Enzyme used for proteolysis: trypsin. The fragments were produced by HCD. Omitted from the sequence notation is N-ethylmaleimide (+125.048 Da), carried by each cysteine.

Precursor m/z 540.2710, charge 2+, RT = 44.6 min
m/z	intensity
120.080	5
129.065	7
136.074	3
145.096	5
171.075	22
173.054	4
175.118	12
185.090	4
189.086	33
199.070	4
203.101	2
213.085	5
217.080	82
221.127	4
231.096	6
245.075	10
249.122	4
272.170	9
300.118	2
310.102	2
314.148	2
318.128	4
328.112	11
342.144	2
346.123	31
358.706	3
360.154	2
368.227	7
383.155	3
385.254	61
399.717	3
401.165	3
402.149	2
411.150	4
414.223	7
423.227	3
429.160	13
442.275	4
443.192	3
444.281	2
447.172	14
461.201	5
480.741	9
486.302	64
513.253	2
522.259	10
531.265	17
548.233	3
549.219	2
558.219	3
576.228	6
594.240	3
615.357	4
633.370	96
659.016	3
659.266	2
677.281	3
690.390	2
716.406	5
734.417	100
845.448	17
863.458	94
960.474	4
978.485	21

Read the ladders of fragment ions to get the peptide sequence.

Charge 2+ and m/z 540.2710 put the neutral mass of the precursor at 1078.527 Da.

The y ladder begins at 19.018 (water plus a proton) and is read from the C-terminus:
y1 175.118: +156.100 = R
y3 385.254: +210.136 = tentatively L/I + P, order unknown
y4 486.302: +101.048 = T
y5 633.370: +147.068 = F
y6 734.417: +101.047 = T
y7 863.458: +129.041 = E
y8 978.485: +115.027 = D
Remainder from the last y ion to MH+: 101.05 = T

The b-ion series, read from the N-terminus, with a start of 1.007 (one proton):
b2 217.080: +216.073 = tentatively D + T, or E + S, order unknown
b3 346.123: +129.043 = E
b4 447.172: +101.049 = T
b5 594.240: +147.068 = F

These steps get as far as TDETFT<210.136>R, leaving the gaps open.

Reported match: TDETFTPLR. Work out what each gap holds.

210.136 = PL (calculated 210.137)
The peptide's calculated mass is 1078.529 Da.

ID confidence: 0.99
Labelled peaks: [(175.118, "y1 +R"), (385.254, "y3 +PL"), (486.302, "y4 +T"), (633.370, "y5 +F"), (734.417, "y6 +T"), (863.458, "y7 +E"), (978.485, "y8 +D"), (217.080, "b2 +TD"), (346.123, "b3 +E"), (447.172, "b4 +T"), (594.240, "b5 +F"), (368.227, "y3-NH3"), (615.357, "y5-H2O"), (716.406, "y6-H2O"), (358.706, "y6-H2O^2"), (845.448, "y7-H2O"), (423.227, "y7-H2O^2"), (960.474, "y8-H2O"), (480.741, "y8-H2O^2"), (199.070, "b2-H2O"), (328.112, "b3-H2O"), (429.160, "b4-H2O"), (576.228, "b5-H2O"), (677.281, "b6-H2O"), (189.086, "a2"), (318.128, "a3"), (531.265, "precursor-H2O^2"), (203.101, "internal ET-CO"), (213.085, "internal ET-H2O"), (221.127, "internal TF-CO"), (231.096, "internal ET"), (245.075, "internal DE"), (249.122, "internal TF"), (120.080, "imm. F")]